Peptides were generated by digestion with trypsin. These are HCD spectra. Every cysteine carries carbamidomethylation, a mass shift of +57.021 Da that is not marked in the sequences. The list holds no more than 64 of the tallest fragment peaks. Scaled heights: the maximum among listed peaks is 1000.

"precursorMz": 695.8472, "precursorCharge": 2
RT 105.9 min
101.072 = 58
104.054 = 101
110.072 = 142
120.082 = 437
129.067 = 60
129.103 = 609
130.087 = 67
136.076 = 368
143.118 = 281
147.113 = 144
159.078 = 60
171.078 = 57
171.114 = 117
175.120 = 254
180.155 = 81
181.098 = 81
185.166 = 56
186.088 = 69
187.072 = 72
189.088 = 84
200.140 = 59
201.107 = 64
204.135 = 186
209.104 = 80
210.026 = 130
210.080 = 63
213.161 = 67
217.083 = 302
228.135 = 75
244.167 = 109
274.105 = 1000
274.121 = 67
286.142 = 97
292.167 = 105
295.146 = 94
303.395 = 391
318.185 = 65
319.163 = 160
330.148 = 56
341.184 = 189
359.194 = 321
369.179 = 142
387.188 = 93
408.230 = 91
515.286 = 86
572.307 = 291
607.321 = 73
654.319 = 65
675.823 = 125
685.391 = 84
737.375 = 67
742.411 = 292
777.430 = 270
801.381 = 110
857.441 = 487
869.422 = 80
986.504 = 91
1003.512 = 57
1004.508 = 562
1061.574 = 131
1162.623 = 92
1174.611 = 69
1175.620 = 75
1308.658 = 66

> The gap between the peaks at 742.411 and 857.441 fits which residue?
The distance between the peaks is 115.030, which fits the residue mass of asparagine (N) with deamidation, 115.027.

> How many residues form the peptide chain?
Peptide length = 14 residues.

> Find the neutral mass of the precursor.
Evaluating 2 × (m/z − 1.00728) gives 1389.680 Da.

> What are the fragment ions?
mz,ion
147.113,y1
204.135,y2
319.163,y3
515.286,y5
572.307,y6
685.391,y7
742.411,y8
857.441,y9
1004.508,y10
1174.611,y12
217.083,b2
274.105,b3
387.188,b4
129.103,y1-18
130.087,y1-17
986.504,y10-18
369.179,b4-18
801.381,b8-18
189.088,a2
359.194,a4
143.118,int(GI-28)
171.114,int(GI)
228.135,int(GLG)
286.142,int(DGI)
318.185,int(GIF)
120.082,immonium F
1175.620,y12 isotope

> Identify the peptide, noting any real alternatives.
TDGIFN[Deamidated]GLGPVDGK [very strong]

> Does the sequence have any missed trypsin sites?
There are none.

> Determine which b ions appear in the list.
b2, b3 and b4.

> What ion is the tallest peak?
The signal at m/z 274.105 corresponds to b3, namely the first 3 residues (TDG), charge 1+.